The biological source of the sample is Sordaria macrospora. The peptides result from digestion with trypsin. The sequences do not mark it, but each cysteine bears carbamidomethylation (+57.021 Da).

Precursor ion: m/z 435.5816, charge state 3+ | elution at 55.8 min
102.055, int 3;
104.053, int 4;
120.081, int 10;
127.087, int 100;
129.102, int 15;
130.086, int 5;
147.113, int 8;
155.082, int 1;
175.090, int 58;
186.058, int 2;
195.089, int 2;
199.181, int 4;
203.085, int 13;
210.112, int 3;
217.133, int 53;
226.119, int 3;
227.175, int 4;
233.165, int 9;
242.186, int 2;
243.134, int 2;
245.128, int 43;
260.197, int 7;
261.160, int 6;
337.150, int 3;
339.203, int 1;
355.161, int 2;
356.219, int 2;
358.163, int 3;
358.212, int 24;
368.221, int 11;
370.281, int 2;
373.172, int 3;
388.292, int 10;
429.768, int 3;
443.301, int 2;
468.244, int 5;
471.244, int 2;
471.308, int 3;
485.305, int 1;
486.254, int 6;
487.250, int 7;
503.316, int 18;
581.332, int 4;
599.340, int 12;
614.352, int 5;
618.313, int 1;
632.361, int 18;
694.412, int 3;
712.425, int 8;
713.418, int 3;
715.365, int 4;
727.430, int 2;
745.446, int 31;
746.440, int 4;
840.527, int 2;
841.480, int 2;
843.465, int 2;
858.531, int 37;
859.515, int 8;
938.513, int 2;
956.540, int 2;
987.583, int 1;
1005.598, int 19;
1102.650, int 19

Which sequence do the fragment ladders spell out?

A precursor at m/z 435.5816 with charge 3+ means a neutral mass of 1303.723 Da.

y fragments, read from the C-terminus, starting with one water and one proton (19.018):
y1 147.113: +128.095 = K
y2 260.197: +113.084 = L/I
y3 388.292: +128.095 = K
y4 503.316: +115.024 = D
y5 632.361: +129.045 = E
y6 745.446: +113.085 = L/I
y7 858.531: +113.085 = L/I
y8 1005.598: +147.067 = F
y9 1102.650: +97.052 = P
Subtracting the last y ion from MH+: 202.08 = a gap that may be A + M, or T + T (this step gives no order)

Putting the steps together: <202.08>PFLLEDKLK. This is not a full sequence. L is written for L/I.

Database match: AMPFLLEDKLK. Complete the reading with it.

- AM: calculated 202.078, observed 202.08
The peptide's calculated mass is 1303.721 Da.

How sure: 99%
Marked peaks: 175.09 -> a2; 217.13 -> int PF-CO; 245.13 -> int PF; 858.53 -> y7; 745.45 -> y6; 358.21 -> int PFL; 1102.65 -> y9; 1005.60 -> y8; 503.32 -> y4; 632.36 -> y5; 129.10 -> y1-H2O; 203.09 -> b2; 368.22 -> y9 3+; 388.29 -> y3; 120.08 -> imm(F); 233.17 -> int FL-CO; 147.11 -> y1; 260.20 -> y2; 486.25 -> int LEDK; 261.16 -> int FL; 130.09 -> y1-NH3; 614.35 -> y5-H2O; 199.18 -> int LL-CO; 104.05 -> imm(M); 227.18 -> int LL; 715.37 -> int PFLLED; 358.16 -> int LED; 102.06 -> imm(E); 373.17 -> int EDK; 429.77 -> y7 2+; 355.16 -> int EDK-H2O; 727.43 -> y6-H2O; 370.28 -> y3-H2O; 243.13 -> int LE; 242.19 -> y2-H2O; 471.24 -> int LLED; 356.22 -> int LLE; 485.31 -> y4-H2O; 987.58 -> y8-H2O